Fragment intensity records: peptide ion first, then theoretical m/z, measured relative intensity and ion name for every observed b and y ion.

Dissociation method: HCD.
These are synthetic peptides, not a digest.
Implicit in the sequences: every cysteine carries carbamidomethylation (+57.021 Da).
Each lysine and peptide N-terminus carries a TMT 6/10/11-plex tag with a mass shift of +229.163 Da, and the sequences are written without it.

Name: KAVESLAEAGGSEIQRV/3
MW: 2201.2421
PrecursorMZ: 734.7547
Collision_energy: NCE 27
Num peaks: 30
274.1874 6 y2
294.2177 5 b1++
329.7362 9 b2++
379.2704 23 b3++
402.2459 9 y3
443.7917 38 b4++
458.7460 2 y9++
487.3078 44 b5++
515.3300 16 y4
543.8498 72 b6++
579.3683 85 b7++
587.4281 3 b1
643.8896 100 b8++
679.4082 72 b9++
707.9189 26 b10++
731.4046 9 y6
757.5336 3 b3
779.9457 6 b12++
788.4261 18 y7
844.4670 12 b13++
845.4476 59 y8
901.0090 5 b14++
916.4847 31 y9
973.6083 3 b5
1045.5272 16 y10
1116.5643 19 y11
1157.7294 2 b7
1229.6484 3 y12
1316.6804 5 y13
1445.7230 3 y14

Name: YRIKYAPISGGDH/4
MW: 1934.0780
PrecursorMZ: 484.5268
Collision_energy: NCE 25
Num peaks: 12
156.0768 33 y1
341.6614 2 y7++
385.1466 2 y4
418.5972 5 b6+++
450.9481 4 b7+++
472.1786 7 y5
488.6428 11 b8+++
517.6535 4 b9+++
536.6606 2 b10+++
555.6678 5 b11+++
594.0101 100 b12+++
682.3155 2 y7

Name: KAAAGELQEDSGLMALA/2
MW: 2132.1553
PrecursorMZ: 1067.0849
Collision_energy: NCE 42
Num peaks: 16
203.1390 9 y2
587.4281 46 b1
614.3767 95 b8++
658.4652 23 b2
678.8980 38 b9++
729.5023 29 b3
736.4115 100 b10++
779.9275 28 b11++
800.5394 18 b4
808.4382 32 b12++
857.5609 17 b5
986.6035 58 b6
1099.6876 25 b7
1227.7461 9 b8
1356.7887 3 b9
1471.8157 5 b10

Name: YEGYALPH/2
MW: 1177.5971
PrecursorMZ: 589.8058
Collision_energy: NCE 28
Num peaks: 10
156.0768 14 y1
253.1295 65 y2
366.2136 2 y3
393.2336 2 b1
522.2761 3 b2
579.2976 3 b3
742.3609 15 b4
813.3980 69 b5
926.4821 100 b6
1023.5349 1 b7

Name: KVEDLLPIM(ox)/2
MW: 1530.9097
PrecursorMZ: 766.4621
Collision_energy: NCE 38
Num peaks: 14
166.0532 26 y1
279.1373 14 y2
376.1901 31 y3
465.7867 100 b4++
489.2741 2 y4
522.3287 36 b5++
578.8707 31 b6++
587.4281 9 b1
627.3971 6 b7++
686.4965 3 b2
815.5391 3 b3
930.5660 49 b4
1043.6501 25 b5
1156.7341 15 b6

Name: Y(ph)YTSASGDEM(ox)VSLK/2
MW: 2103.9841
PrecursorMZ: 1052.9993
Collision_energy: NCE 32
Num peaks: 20
376.2757 100 y1
473.1999 49 b1
489.3598 32 y2
576.3918 68 y3
636.2632 23 b2
675.4603 24 y4
737.3109 16 b3
822.4957 8 y5
824.3429 14 b4
895.3800 27 b5
951.5382 23 y6
982.4120 9 b6
1123.5867 9 y8
1154.4604 52 b8
1210.6187 14 y9
1281.6558 7 y10
1283.5031 23 b9
1368.6879 11 y11
1529.6068 7 b11
1632.7988 6 y13

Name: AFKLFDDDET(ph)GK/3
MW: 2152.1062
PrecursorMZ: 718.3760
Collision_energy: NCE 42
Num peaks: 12
301.2073 53 b1
376.2757 100 y1
403.2704 41 b3++
433.2972 82 y2
448.2757 22 b2
459.8125 25 b4++
533.3467 15 b5++
590.8602 62 b6++
648.3737 52 b7++
705.8871 60 b8++
770.4084 11 b9++
805.5336 6 b3

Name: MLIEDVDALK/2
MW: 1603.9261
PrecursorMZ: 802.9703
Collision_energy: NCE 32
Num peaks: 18
361.2107 58 b1
376.2757 50 y1
474.2948 58 b2
489.3598 17 y2
560.3969 100 y3
587.3788 42 b3
675.4238 25 y4
716.4214 25 b4
774.4922 50 y5
831.4484 67 b5
889.5192 25 y6
930.5168 17 b6
1018.5618 42 y7
1045.5437 75 b7
1116.5808 25 b8
1131.6459 33 y8
1229.6649 25 b9
1244.7300 33 y9

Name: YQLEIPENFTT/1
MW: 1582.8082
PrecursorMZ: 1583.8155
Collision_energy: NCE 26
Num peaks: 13
393.2336 2 b1
521.2921 4 b2
634.3762 7 b3
708.3199 9 y6
763.4188 39 b4
821.4039 2 y7
876.5028 100 b5
973.5556 2 b6
1102.5981 9 b7
1191.5892 2 y10
1216.6411 5 b8
1363.7096 10 b9
1464.7572 8 b10